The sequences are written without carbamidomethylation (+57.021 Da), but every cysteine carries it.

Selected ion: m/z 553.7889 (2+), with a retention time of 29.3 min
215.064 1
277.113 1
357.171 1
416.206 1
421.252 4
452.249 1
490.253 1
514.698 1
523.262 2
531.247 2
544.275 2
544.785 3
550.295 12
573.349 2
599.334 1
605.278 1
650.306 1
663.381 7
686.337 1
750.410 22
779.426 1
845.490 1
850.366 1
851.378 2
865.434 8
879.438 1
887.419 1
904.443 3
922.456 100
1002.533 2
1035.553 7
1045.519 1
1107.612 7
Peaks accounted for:
* 357.171 = b4
* 421.252 = y3
* 544.785 = precursor-H2O++
* 550.295 = y4
* 663.381 = y5
* 686.337 = b7
* 750.410 = y6
* 865.434 = y7
* 904.443 = y8-H2O
* 922.456 = y8
* 1035.553 = y9
Candidate: ALGDSIEFVR
Conf.: near certain, 99%
Mods: none | Theoretical neutral mass: 1105.5768 Da | Intensity explained: 83% | Cleavages seen: 7 of 9 | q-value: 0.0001 | From protein: Importin-95 (PDIGIT_LOCUS9614, A0A9W4UHX7) | Residues: 199-208 | Organism: Periconia digitata | Neutral mass: 1105.563 Da | Cleavage: one end was not made by the enzyme | Order not shown by the fragments: F8-R10

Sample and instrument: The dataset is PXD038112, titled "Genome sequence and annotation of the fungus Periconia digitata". Species sampled: Periconia digitata. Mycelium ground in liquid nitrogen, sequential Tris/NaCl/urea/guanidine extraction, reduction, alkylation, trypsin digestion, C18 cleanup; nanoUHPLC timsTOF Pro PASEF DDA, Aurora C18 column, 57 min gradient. Recorded for this sample: strain: Y3 (CNCM I-4278); material: mycelium. Proteins were cut into peptides with trypsin. Spectra from timsTOF Pro.